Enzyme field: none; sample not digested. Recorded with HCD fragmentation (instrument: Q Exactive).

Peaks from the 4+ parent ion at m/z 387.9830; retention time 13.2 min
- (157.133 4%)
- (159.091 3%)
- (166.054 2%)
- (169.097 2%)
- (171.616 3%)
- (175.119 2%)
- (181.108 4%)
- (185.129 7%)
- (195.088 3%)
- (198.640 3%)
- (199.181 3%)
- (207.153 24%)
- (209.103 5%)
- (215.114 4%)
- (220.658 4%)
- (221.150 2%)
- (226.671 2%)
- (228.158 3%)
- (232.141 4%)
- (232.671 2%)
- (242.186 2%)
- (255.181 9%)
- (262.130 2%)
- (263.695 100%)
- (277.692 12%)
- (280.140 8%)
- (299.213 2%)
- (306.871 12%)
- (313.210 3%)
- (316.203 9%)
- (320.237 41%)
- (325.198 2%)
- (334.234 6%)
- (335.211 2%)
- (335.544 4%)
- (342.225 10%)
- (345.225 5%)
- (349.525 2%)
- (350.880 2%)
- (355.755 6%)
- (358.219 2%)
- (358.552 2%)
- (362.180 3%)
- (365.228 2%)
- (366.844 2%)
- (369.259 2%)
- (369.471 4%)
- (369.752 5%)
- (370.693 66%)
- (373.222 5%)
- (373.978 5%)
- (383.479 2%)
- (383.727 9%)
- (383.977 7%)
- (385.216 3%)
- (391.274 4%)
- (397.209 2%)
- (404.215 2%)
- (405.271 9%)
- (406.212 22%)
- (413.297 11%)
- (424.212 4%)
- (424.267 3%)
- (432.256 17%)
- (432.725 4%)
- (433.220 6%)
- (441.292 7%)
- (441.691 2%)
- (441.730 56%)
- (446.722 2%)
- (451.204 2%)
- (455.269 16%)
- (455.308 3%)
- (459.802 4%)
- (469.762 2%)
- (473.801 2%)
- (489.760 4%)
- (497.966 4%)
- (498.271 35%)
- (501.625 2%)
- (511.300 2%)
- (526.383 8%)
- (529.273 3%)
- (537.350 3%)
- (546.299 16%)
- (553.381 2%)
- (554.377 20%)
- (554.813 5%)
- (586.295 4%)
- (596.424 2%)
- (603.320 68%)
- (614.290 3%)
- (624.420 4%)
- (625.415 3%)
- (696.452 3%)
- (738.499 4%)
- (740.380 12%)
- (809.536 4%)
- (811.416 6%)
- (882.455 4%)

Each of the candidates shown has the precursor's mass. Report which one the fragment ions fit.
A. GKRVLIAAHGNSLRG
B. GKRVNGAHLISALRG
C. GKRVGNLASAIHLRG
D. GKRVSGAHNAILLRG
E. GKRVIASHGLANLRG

A, which is GKRVLIAAHGNSLRG. Match counts for b and y ions: 30 for A, 10 for B, 9 for C, 12 for D and 14 for E.

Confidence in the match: very high
Assigned peaks: 232.141: y2, 345.225: y3, 432.256: y4, 546.299: y5, 603.320: y6, 740.380: y7, 370.693: y7²⁺, 811.416: y8, 406.212: y8²⁺, 882.455: y9, 441.730: y9²⁺, 498.271: y10²⁺, 554.813: y11²⁺, 455.269: y13³⁺, 497.966: y14³⁺, 342.225: b3, 171.616: b3²⁺, 441.292: b4, 221.150: b4²⁺, 554.377: b5, 277.692: b5²⁺, 334.234: b6²⁺, 738.499: b7, 369.752: b7²⁺, 809.536: b8, 405.271: b8²⁺, 473.801: b9²⁺, 316.203: b9³⁺, 335.211: b10³⁺, 373.222: b11³⁺, 215.114: y2-NH3, 529.273: y5-NH3, 586.295: y6-NH3, 362.180: y7-NH3²⁺, 397.209: y8-H2O²⁺, 432.725: y9-H2O²⁺, 433.220: y9-NH3²⁺, 489.760: y10-NH3²⁺, 169.097: b2-NH3, 325.198: b3-NH3, 424.267: b4-NH3, 537.350: b5-NH3, 413.297: a4, 526.383: a5, 383.479: parent-H2O⁴⁺, 383.727: parent-NH3⁴⁺, 157.133: internal IA-CO, 181.108: internal AH-CO, 185.129: internal IA, 195.088: internal HG, 209.103: internal AH, 280.140: internal AAH, 369.259: internal RVL, 383.977: parent-NH3⁴⁺ 13C